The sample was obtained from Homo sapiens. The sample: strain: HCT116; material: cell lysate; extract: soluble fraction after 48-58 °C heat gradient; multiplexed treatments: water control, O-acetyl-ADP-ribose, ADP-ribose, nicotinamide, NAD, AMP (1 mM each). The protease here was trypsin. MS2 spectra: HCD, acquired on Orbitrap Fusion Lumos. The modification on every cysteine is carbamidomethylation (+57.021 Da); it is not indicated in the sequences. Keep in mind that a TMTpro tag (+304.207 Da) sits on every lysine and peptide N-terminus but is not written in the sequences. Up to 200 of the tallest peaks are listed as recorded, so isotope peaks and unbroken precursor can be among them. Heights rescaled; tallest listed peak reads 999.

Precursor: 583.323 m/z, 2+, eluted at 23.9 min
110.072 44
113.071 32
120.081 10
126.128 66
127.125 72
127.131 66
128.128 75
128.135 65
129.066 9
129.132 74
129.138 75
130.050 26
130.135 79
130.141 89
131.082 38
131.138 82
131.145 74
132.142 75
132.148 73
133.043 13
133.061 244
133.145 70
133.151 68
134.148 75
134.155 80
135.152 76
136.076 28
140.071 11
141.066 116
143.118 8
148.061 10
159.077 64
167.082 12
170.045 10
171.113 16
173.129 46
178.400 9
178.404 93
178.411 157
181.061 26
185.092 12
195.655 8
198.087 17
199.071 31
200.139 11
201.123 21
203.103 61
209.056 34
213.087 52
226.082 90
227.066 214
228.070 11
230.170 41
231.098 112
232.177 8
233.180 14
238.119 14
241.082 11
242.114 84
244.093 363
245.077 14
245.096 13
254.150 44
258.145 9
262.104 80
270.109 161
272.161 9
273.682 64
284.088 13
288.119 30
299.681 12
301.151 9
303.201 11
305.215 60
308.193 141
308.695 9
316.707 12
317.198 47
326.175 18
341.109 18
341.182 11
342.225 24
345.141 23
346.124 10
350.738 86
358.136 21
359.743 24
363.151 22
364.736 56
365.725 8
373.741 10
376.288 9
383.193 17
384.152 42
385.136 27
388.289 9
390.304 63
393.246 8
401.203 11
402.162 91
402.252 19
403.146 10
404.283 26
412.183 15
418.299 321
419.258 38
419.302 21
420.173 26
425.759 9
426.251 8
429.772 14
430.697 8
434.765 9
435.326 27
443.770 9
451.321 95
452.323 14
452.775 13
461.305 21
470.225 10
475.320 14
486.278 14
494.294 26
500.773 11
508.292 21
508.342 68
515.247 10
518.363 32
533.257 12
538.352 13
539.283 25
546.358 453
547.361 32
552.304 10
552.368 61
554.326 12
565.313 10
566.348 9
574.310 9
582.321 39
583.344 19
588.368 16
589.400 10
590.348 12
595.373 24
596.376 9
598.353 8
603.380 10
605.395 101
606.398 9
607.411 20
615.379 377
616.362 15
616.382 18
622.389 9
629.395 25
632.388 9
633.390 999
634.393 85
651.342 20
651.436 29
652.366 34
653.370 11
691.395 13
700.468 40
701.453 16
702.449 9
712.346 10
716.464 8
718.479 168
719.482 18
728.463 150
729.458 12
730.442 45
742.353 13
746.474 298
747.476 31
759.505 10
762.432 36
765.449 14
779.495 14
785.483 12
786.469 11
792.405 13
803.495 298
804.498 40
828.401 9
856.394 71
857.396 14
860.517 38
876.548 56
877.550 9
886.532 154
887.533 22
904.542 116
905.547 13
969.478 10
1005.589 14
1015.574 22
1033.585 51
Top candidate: LQSIGTEN (confidence 0.99)
Molecular formula: C43[13C]7H85N11[15N]2O18
Theoretical neutral mass: 1164.6311 Da
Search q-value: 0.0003
Precursor neutral mass: 1164.631 Da
Termini: one end was not made by the enzyme
Residues whose order the peaks leave open: none
Explained peaks: 126.128: reporter, 127.125: reporter, 127.131: reporter, 128.128: reporter, 128.135: reporter, 129.132: reporter, 129.138: reporter, 130.135: reporter, 130.141: reporter, 131.082: int. GT-CO, 131.138: reporter, 131.145: reporter, 132.142: reporter, 132.148: reporter, 133.145: reporter, 133.151: reporter, 134.148: reporter, 134.155: reporter, 135.152: reporter, 141.066: int. GT-H2O, 143.118: int. IG-CO, 159.077: int. GT, 171.113: int. IG, 173.129: int. SI-CO, 201.123: int. SI, 203.103: int. TE-CO, 213.087: int. TE-H2O, 231.098: int. TE, 244.093: y2-H2O, 245.077: y2-NH3, 245.096: y2-H2O 13C, 254.150: int. IGT-H2O, 258.145: int. SIG, 262.104: y2, 270.109: int. GTE-H2O, 272.161: int. IGT, 288.119: int. GTE, 305.215: whole tag, 345.141: y3-H2O, 346.124: y3-NH3, 363.151: y3, 390.304: a1, 401.203: int. IGTE, 402.162: y4-H2O, 403.146: y4-NH3, 418.299: b1, 419.302: b1 13C, 420.173: y4, 515.247: y5-H2O, 518.363: a2, 533.257: y5, 546.358: b2, 547.361: b2 13C, 605.395: a3, 606.398: a3 13C, 615.379: b3-H2O, 616.362: b3-NH3, 616.382: b3-H2O 13C, 633.390: b3, 634.393: b3 13C, 718.479: a4, 719.482: a4 13C, 728.463: b4-H2O, 746.474: b4, 747.476: b4 13C, 785.483: b5-H2O, 786.469: b5-NH3, 803.495: b5, 804.498: b5 13C, 876.548: a6, 877.550: a6 13C, 886.532: b6-H2O, 887.533: b6-H2O 13C, 904.542: b6, 905.547: b6 13C, 1005.589: a7, 1015.574: b7-H2O, 1033.585: b7